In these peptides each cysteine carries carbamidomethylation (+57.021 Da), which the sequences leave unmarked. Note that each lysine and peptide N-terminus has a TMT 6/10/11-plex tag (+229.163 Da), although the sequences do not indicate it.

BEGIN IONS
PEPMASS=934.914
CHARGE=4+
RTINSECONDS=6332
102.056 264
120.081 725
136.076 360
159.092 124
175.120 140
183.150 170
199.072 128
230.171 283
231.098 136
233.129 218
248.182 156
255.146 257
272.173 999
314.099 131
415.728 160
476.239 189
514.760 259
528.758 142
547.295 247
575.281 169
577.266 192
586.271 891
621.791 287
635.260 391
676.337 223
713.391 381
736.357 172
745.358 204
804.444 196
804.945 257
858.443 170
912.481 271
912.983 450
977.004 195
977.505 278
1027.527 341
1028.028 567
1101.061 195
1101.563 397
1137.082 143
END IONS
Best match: STEES[Phospho]LS[Phospho]EDAFTESELS[Phospho]PIREELLSSEPR
Confidence: very likely, 85%
Lower-ranked matches: something unlisted, long shot, 15%
Calculated monoisotopic mass: 3735.5933 Da
Intensity explained: 60%
Protein's organism: Mus musculus
Precursor neutral mass: 3735.627 Da
Peak assignments: 102.056 E immonium, 120.081 F immonium, 175.120 y_1, 230.171 tag ion, 231.098 int. TE, 255.146 y_2-NH3, 272.173 y_2, 547.295 b_3, 575.281 y_5, 676.337 b_4, 713.391 y_12++, 745.358 b_5-H3PO4, 804.444 y_14-H3PO4++, 804.945 y_14-H3PO4++ iso1, 858.443 b_6-H3PO4, 912.481 y_8-H2O, 977.004 y_17-H3PO4++, 977.505 y_17-H3PO4++ iso1, 1027.527 y_18-H3PO4++, 1028.028 y_18-H3PO4++ iso1, 1101.061 y_19-H3PO4++, 1101.563 y_19-H3PO4++ iso1

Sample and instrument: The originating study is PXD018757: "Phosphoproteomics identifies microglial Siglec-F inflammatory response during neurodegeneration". Species sampled: Mus musculus. Conditions of this sample: method: TMT labelled, phosphopeptide enrichment, LC-MS/MS. Digest: trypsin. The fragments were produced by HCD.